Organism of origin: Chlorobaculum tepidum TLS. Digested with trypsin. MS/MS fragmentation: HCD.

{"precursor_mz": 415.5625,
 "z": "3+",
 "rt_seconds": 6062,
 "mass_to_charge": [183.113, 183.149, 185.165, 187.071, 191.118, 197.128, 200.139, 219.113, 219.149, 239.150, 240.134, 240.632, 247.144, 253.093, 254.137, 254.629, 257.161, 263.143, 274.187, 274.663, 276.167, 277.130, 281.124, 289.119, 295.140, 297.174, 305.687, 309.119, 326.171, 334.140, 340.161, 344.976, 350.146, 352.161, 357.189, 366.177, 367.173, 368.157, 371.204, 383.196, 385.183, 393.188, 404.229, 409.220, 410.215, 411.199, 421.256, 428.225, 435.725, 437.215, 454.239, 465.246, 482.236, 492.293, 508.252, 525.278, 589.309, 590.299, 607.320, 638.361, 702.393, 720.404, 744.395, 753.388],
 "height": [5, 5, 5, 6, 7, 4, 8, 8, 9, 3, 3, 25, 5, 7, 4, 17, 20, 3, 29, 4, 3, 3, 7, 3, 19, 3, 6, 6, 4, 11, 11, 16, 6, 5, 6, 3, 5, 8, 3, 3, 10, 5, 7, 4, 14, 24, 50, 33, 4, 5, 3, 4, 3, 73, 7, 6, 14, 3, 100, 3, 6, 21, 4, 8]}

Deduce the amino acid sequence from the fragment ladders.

The precursor sits at m/z 415.5625 with charge 3+, so the neutral mass is 1243.666 Da.

Reading from the C-terminal end, the y series starts at water plus a proton (19.018):
y2 274.187: +255.169 = a gap consistent with R + V
y3 421.256: +147.069 = F
y4 492.293: +71.037 = A
y5 607.320: +115.027 = D
y6 720.404: +113.084 = L/I
The last y ion falls 524.27 short of MH+, which corresponds to an open gap

b series read N-terminus first; origin at a proton (1.007):
b2 200.139: +199.132 = a gap consistent with A + K
b3 257.161: +57.022 = G
b4 371.204: +114.043 = N
b5 428.225: +57.021 = G
b6 525.278: +97.053 = P
b7 638.361: +113.083 = L/I
b8 753.388: +115.027 = D

Sequence with mass gaps: [199.132]GNGPLDAF[255.169]. Any L could be I.

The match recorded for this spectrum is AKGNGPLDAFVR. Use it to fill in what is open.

- AK: calculated 199.132, observed 199.132
- VR: calculated 255.170, observed 255.169
Peptide mass: 1243.667 Da (calculated).

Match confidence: secure, 99%
Ions assigned:
274.19,y2
421.26,y3
492.29,y4
607.32,y5
720.40,y6
200.14,b2
257.16,b3
371.20,b4
428.23,b5
525.28,b6
263.14,b6^2
638.36,b7
753.39,b8
404.23,y3-17
589.31,y5-18
590.30,y5-17
702.39,y6-18
183.11,b2-17
239.15,b3-18
240.13,b3-17
410.22,b5-18
411.20,b5-17
508.25,b6-17
254.14,b6-18^2
254.63,b6-17^2
187.07,internal DA
191.12,internal AF-28
219.11,internal AF
219.15,internal FV-28
247.14,internal FV
326.17,internal PLD
334.14,internal DAF
357.19,internal KGNG